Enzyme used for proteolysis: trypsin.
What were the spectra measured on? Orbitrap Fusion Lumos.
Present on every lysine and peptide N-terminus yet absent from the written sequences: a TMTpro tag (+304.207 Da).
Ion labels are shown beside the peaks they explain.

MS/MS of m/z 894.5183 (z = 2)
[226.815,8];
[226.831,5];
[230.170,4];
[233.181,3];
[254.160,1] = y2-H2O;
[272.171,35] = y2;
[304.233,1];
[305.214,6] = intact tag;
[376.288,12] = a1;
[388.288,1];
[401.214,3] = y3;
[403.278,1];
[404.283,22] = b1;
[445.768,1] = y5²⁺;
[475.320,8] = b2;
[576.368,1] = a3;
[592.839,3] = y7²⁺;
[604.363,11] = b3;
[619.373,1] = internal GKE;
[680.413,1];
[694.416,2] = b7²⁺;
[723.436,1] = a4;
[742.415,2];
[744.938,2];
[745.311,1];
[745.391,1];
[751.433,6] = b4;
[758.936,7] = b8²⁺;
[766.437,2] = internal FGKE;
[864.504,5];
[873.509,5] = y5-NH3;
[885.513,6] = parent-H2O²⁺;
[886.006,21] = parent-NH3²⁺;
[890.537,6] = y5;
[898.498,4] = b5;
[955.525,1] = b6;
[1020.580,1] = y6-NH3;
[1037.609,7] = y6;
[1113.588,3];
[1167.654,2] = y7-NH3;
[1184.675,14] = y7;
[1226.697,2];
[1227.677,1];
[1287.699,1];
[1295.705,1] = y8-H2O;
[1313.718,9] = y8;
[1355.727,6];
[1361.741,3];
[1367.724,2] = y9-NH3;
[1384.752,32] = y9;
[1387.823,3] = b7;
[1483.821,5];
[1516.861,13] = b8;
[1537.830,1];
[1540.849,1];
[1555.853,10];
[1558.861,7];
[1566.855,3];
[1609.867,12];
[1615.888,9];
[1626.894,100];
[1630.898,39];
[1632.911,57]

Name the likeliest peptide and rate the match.
VAEFFGKEPR
Conf.: 99%
Close rivals: n/a

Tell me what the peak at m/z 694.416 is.
m/z 694.416 is assigned as b7²⁺, that is, the first 7 residues (VAEFFGK), charge 2+.

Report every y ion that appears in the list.
y2, y3, y5, y6, y7, y8 and y9.

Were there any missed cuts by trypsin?
1 missed: after K7.